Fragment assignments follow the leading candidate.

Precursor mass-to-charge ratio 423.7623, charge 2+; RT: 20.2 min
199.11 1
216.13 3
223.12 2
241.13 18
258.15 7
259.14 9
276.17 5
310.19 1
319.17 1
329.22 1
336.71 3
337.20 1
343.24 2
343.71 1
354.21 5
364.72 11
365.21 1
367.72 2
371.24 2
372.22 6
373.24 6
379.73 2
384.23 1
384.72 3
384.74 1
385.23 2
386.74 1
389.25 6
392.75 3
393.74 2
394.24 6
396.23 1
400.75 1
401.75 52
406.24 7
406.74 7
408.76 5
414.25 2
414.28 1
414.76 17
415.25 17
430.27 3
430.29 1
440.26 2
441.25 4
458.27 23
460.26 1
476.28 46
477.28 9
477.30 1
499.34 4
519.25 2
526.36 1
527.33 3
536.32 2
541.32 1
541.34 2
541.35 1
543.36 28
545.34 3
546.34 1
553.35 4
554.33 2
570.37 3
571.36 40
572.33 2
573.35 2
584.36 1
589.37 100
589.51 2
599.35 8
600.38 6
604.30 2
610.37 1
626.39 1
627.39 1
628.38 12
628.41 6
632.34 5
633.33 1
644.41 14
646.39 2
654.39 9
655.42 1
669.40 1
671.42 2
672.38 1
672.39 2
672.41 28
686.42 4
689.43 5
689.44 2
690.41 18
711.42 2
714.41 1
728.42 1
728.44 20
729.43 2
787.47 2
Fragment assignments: [(276.17, "y2 +TR"), (389.25, "y3 +I"), (476.28, "y4 +S"), (589.37, "y5 +I"), (258.15, "b2 +SR(me)"), (371.24, "b3 +I"), (458.27, "b4 +S"), (571.36, "b5 +I"), (672.41, "b6 +T"), (336.71, "b6(2+)"), (259.14, "y2-17"), (372.22, "y3-17"), (241.13, "b2-17"), (354.21, "b3-17"), (440.26, "b4-18"), (441.25, "b4-17"), (553.35, "b5-18"), (554.33, "b5-17"), (654.39, "b6-18"), (343.24, "a3"), (543.36, "a5"), (644.41, "a6"), (414.76, "prec-18(2+)"), (415.25, "prec-17(2+)")]
Interpretation: SR(me)ISITR (45%)
Observed mass: 845.510 Da

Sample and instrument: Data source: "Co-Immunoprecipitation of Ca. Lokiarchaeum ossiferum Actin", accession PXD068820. Sample origin: Candidatus Lokiarchaeum ossiferum. Recorded for this sample: material: formaldehyde-crosslinked cell lysate; treatment: IgG beads (control); extract: immunoprecipitation, on-bead digest. Protein digestion was performed with trypsin. Instrument used: timsTOF HT.